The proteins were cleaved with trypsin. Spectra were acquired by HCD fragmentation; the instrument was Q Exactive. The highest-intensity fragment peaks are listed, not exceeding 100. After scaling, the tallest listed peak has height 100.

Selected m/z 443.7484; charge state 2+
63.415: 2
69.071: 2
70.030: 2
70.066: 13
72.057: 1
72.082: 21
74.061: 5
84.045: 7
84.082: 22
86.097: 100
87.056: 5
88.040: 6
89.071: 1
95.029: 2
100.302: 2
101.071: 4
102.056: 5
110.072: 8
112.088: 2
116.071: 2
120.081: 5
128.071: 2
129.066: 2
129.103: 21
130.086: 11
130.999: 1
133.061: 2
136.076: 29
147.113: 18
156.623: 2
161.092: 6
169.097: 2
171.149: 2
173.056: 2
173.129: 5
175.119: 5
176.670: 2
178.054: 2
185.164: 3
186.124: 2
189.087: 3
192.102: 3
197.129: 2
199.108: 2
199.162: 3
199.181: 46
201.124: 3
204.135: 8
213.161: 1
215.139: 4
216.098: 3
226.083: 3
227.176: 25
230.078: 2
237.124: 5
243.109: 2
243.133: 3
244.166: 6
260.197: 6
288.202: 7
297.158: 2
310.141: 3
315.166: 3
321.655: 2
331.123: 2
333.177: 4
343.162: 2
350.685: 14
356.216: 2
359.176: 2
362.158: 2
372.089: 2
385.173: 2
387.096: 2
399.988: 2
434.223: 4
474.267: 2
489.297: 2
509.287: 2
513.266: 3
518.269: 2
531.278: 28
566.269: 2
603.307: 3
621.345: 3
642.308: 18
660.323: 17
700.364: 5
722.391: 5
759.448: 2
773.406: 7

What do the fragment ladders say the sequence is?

Precursor (2+) at m/z 443.7484: neutral mass 885.482 Da.

Take water plus a proton (19.018) as the start and read the y series from the C-terminus:
y1 147.113: +128.095 = K
y2 204.135: +57.022 = G
y3 333.177: +129.042 = E
y4 434.223: +101.046 = T
y5 531.278: +97.055 = P
y6 660.323: +129.045 = E
y7 773.406: +113.083 = L/I
End of the y ladder to MH+: 113.08 = L/I

With a proton (1.007) as the starting point, the b ladder from the N-terminus reads:
b2 227.176: +226.169 = tentatively L/I + L/I
b3 356.216: +129.040 = E

Record: peptide ILEPTEGK, matched; mass 885.481 Da, calculated. The mass differences alone cannot distinguish L from I.

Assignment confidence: 99%
Labelled peaks: [(147.11, "y1 +K"), (204.14, "y2 +G"), (333.18, "y3 +E"), (434.22, "y4 +T"), (531.28, "y5 +P"), (660.32, "y6 +E"), (773.41, "y7 +L"), (227.18, "b2 +IL"), (356.22, "b3 +E"), (129.10, "y1-H2O"), (130.09, "y1-NH3"), (186.12, "y2-H2O"), (315.17, "y3-H2O"), (513.27, "y5-H2O"), (642.31, "y6-H2O"), (321.66, "y6-H2O^2+"), (199.18, "a2"), (199.11, "internal PT"), (215.14, "internal LE-CO"), (243.13, "internal LE"), (385.17, "internal PTEG"), (70.07, "immonium P"), (74.06, "immonium T"), (84.05, "immonium E-H2O"), (84.08, "immonium K-NH3"), (86.10, "immonium L/I"), (102.06, "immonium E")]